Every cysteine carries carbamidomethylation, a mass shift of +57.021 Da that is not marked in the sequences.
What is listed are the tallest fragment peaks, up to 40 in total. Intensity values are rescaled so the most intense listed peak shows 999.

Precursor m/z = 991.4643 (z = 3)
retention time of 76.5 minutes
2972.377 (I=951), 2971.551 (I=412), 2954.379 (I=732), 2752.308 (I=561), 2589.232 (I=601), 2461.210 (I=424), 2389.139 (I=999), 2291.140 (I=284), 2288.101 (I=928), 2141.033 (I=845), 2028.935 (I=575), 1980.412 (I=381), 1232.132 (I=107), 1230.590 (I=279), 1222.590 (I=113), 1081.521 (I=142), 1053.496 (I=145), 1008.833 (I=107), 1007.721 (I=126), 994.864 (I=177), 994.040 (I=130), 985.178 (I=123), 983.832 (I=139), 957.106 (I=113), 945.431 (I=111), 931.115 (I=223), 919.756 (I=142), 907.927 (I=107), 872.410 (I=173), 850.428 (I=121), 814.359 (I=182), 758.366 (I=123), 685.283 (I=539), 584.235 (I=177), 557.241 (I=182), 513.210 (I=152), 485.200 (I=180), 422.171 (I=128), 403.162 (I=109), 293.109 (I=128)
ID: GYYEATFLTIADDPKEYENFDITEK, 90%
Modifications: none
Formula: C136H194N28O47
Monoisotopic mass: 2971.3651 Da
Mass error: +2.0 ppm
Bonds covered: 8 of 24
Measured neutral mass: 2971.371 Da
Residues the ladder does not order: G1-Y2, E4-A5, T9-A11, D12-E16, Y17-K25
Ions assigned: 584.235 is b5+; 685.283 is b6+; 907.927 is b16++; 945.431 is b8+; 1230.590 is b11+; 2141.033 is y18+; 2288.101 is y19+; 2389.139 is y20+; 2589.232 is y22+; 2752.308 is y23+; 2972.377 is precursor+

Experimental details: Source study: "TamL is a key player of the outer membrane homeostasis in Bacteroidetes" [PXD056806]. Biological source: Flavobacterium johnsoniae. Experimental condition: medium: CYE medium. The protease used was trypsin. Instrument for these spectra: timsTOF Pro.